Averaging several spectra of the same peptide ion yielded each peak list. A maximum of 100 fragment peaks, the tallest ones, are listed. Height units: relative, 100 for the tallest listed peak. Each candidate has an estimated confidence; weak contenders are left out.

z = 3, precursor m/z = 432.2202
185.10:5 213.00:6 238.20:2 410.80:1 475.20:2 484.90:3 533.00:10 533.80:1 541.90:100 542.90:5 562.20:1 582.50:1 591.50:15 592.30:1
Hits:
* IVNYKDSPAC[+57.0215]K | 99%
Backbone bonds with an ion: 5 of 10
From protein: Glucose-1-phosphatase (agp, P19926)
Fragment annotation: 475.20: y4, 562.20: y5 +S, 484.90: y8 2+ +YKD, 541.90: y9 2+ +N, 591.50: y10 2+ +V, 213.00: b2 +IV, 185.10: a2, 533.00: y9-H2O 2+ or y9-NH3 2+

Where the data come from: Sample source (organism): Escherichia coli. Spectra were acquired by CID fragmentation. Expect fragment mass errors of up to 0.5 m/z.